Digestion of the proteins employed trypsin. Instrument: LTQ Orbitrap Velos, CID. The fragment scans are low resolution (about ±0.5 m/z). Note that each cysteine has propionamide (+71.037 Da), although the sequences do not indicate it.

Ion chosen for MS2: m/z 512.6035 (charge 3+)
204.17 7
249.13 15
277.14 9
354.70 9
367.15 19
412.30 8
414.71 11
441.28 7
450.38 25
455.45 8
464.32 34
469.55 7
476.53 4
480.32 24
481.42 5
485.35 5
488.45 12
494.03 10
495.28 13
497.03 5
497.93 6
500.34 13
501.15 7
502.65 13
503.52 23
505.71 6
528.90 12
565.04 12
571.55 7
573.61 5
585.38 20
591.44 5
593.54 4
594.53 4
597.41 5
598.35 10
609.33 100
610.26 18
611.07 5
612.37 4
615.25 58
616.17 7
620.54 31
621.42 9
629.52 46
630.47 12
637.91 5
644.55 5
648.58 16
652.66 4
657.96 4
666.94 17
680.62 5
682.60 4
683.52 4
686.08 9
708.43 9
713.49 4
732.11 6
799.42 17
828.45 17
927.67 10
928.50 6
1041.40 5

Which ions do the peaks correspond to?
204.17 y2 +GK, 367.15 y3 +Y, 480.32 y4 +L, 609.33 y5 +E, 708.43 y6 +V, 354.70 y6 2+, 598.35 b6, 713.49 b7 +D, 828.45 b8 +D, 414.71 b8 2+, 927.67 b9 +V, 464.32 b9 2+, 528.90 b10 2+ +E, 585.38 b11 2+ +L, 666.94 b12 2+ +Y, 412.30 b4 or y7 2+, 481.42 y4 isotope, 610.26 y5 isotope, 928.50 b9 isotope

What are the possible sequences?
* KLGLGEDDVELYGK (confidence 0.99)